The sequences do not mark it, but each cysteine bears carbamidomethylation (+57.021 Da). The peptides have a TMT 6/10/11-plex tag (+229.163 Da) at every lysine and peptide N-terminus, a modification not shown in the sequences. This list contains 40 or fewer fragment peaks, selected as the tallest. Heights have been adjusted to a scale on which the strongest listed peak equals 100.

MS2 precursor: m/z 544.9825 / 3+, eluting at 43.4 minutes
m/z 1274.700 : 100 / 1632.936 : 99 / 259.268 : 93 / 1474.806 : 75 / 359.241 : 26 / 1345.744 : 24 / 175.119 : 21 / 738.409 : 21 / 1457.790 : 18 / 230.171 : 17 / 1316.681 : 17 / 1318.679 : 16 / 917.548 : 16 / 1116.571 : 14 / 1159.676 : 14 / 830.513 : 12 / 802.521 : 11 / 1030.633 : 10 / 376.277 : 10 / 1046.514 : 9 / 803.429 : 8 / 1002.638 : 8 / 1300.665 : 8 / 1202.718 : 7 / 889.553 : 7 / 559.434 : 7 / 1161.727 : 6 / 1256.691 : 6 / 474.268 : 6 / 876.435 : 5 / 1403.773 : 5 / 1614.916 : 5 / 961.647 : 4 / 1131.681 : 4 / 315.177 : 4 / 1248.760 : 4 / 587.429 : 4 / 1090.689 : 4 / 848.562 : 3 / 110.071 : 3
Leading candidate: KNESLEDALR, 99%
Mods: only the fixed ones
Molecular formula: C64[13C]8H123N17[15N]2O23
Intensity explained: 56%
Bonds covered: 8 of 9
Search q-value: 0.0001
Protein match: Small ribosomal subunit protein bS21 (rpsU, P21478)
Matched peaks:
175.119,y1+
230.171,whole tag
359.241,y3+
474.268,y4+
559.434,a1+
587.429,b1+
802.521,a3+
803.429,y7+
830.513,b3+
889.553,a4+
917.548,b4+
1002.638,a5+
1030.633,b5+
1046.514,y9+
1131.681,a6+
1159.676,b6+
1256.691,b7-H2O+
1274.700,b7+
1345.744,b8+
1632.936,prec+

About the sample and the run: Sample: Bacillus subtilis PY79. Sample conditions: strain: PY79; material: mature spores; extract: high pH reversed-phase peptide fraction; fraction: 3. Enzymatic digestion was performed using trypsin. The mass spectrometer was Orbitrap Fusion.